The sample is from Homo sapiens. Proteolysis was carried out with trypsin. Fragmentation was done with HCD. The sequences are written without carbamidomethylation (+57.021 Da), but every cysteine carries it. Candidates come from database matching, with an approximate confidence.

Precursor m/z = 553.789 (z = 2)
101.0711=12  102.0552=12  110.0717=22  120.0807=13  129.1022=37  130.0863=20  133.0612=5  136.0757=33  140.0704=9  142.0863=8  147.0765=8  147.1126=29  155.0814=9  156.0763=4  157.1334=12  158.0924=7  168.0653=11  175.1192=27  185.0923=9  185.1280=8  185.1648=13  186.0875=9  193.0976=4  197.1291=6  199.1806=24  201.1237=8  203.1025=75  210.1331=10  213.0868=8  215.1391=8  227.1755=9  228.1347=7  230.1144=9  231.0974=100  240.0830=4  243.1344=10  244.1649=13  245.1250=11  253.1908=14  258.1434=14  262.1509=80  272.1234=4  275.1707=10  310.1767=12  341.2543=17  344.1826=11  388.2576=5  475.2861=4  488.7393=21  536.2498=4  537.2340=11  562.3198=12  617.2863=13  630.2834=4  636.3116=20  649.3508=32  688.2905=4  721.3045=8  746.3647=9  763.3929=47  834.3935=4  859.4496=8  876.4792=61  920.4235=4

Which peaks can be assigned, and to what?
147.1126 -> y1, 275.1707 -> y2, 388.2576 -> y3, 475.2861 -> y4, 562.3198 -> y5, 649.3508 -> y6, 763.3929 -> y7, 876.4792 -> y8, 231.0974 -> b2, 344.1826 -> b3, 129.1022 -> y1-18, 130.0863 -> y1-17, 258.1434 -> y2-17, 746.3647 -> y7-17, 859.4496 -> y8-17, 213.0868 -> b2-18, 203.1025 -> a2, 201.1237 -> int. SL, 215.1391 -> int. Q(deam)L-28, 228.1347 -> int. LN, 243.1344 -> int. Q(deam)L, 101.0711 -> imm Q

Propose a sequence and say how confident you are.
{"TQ(deam)LNSSSLQK": "99%"}

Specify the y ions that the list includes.
y1, y2, y3, y4, y5, y6, y7 and y8.